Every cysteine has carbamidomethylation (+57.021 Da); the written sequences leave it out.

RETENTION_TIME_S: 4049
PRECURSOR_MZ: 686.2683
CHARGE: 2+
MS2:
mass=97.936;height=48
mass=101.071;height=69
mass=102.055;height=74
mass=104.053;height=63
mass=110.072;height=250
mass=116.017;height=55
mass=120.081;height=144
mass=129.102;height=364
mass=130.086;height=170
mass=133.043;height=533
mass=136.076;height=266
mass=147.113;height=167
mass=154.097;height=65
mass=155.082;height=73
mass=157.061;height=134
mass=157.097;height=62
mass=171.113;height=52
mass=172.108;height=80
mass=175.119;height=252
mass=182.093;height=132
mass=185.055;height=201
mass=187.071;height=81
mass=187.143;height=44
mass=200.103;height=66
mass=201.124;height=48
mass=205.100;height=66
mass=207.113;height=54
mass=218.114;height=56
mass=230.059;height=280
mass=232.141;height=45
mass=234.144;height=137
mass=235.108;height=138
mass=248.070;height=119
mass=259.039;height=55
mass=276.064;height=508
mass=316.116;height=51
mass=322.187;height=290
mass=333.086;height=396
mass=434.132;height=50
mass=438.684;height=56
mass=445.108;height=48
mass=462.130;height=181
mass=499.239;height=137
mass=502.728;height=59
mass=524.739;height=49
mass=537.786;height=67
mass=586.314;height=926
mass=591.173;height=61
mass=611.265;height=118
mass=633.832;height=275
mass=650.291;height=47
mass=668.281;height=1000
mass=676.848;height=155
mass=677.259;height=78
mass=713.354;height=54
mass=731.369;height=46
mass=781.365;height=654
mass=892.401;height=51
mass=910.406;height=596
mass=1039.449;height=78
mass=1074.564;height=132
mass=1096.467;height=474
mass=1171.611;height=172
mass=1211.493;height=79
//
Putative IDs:
- CDGEELGCEFR (very strong)
Elemental formula: C54H82N16O22S2 | Protein match: tRNA (cytosine(34)-C(5))-methyltransferase (NEMVEDRAFT_v1g20689, A7SAM8) | Organism: Nematostella vectensis
Peak assignments: 668.281 [y5], 781.365 [y6], 910.406 [y7], 133.043 [a1], 276.064 [b2], 1096.467 [y9], 333.086 [b3], 322.187 [y2], 175.119 [y1], 462.130 [b4], 120.081 [immonium F], 248.070 [a2], 611.265 [y4], 187.071 [int GE], 1211.493 [y10], 1039.449 [y8], 677.259 [prec-18^2], 102.055 [immonium E], 591.173 [b5], 171.113 [int LG], 892.401 [y7-18], 316.116 [int GEE], 434.132 [a4]

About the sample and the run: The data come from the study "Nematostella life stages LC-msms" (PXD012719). Organism of origin: Nematostella vectensis. Digestion protease: trypsin. The instrument was Q Exactive, and the fragmentation method was HCD.